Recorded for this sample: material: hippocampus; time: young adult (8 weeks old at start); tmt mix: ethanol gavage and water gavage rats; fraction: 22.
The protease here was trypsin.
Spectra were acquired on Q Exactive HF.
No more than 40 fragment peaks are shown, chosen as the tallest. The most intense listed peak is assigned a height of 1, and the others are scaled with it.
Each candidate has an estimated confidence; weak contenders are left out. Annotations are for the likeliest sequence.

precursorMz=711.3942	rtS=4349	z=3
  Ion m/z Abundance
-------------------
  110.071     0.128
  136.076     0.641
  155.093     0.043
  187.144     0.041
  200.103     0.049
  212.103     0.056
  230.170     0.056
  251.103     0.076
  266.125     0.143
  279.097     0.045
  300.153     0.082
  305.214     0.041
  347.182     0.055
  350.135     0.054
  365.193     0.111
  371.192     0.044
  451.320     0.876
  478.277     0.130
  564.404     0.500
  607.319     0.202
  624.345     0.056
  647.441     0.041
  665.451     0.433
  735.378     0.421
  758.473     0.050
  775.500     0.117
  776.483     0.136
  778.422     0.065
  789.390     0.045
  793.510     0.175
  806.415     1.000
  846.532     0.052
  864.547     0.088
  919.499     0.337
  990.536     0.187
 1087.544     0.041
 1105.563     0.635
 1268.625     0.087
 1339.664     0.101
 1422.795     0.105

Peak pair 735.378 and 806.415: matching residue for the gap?
They sit 71.037 apart, and that matches alanine (A) (residue mass 71.037).

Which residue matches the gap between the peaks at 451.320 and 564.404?
The match is leucine or isoleucine (L/I): gap 113.084, residue mass 113.084.

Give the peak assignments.
110.071 immonium H; 136.076 immonium Y; 200.103 internal QA; 251.103 internal DY-CO; 266.125 b2; 279.097 internal DY; 300.153 internal LAD; 305.214 tag ion; 347.182 b3-H2O; 350.135 internal ADY; 365.193 b3; 371.192 internal LEQ; 451.320 y1; 478.277 b4; 564.404 y2; 607.319 b5; 647.441 y3-H2O; 665.451 y3; 735.378 b6; 775.500 y4-H2O; 776.483 y4-NH3; 778.422 a7; 789.390 b7-NH3; 793.510 y4; 806.415 b7; 846.532 y5-H2O; 864.547 y5; 919.499 b8; 990.536 b9; 1087.544 b10-H2O; 1105.563 b10; 1268.625 b11; 1339.664 b12

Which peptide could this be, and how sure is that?
HQVLEQALADYAQTIK[TMTpro] (0.99)

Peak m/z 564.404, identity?
mz=564.404; ion=y2; description=the last 2 residues (IK), charge 1+

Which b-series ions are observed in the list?
b2, b3, b4, b5, b6, b7, b8, b9, b10, b11 and b12.

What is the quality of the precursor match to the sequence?
From the calculated m/z, 711.3939, an error of +0.5 ppm follows.

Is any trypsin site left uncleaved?
None were missed.